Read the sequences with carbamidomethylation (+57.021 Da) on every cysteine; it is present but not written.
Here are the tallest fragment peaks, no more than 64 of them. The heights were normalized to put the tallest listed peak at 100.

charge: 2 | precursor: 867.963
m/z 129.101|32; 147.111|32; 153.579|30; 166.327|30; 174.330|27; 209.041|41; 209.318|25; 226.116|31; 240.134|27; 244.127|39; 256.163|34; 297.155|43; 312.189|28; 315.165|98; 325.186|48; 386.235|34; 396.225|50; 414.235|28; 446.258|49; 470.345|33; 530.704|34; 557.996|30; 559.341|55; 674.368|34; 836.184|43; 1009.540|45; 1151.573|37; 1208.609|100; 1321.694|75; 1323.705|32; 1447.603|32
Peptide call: ASVGVIGGSGLYDIEGLK 0.90
PTMs: none
Formula: C77H127N19O26
Theoretical neutral mass: 1733.9200 Da
Explained intensity: 63%
Bond coverage: 8 of 17
Protein match: S-methyl-5'-thioadenosine phosphorylase (mtnP, A0A0K2GHH8)
Stretches of unproven order: A1-G4, G8-Y12, E15-L17
Peak assignments: 1208.61 y12+ | 315.17 b4+ | 1321.69 y13+ | 559.34 y5+ | 396.23 b5-H2O+ | 446.26 y4+ | 297.16 b4-H2O+ | 244.13 internal SVG | 1151.57 y11+ | 386.24 a5+ | 256.16 internal VGV | 674.37 y6+ | 129.10 y1-H2O+ | 147.11 y1+ | 226.12 internal SVG-H2O | 414.24 b5+ | 240.13 b3-H2O+

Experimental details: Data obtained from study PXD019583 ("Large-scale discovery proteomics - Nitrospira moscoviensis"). Material from Nitrospira moscoviensis was analysed. Conditions of this sample: run type: fraction series; strain: M-1; genome: NZ_CP011801.1; material: cells; medium: NOB mineral salts medium with nitrite; setting: membrane bioreactor, steady state; extract: soluble protein fraction, high pH reversed-phase fractionated; fraction: high pH fraction 5. The peptides come from proteins digested with trypsin. What were the spectra measured on? Q Exactive.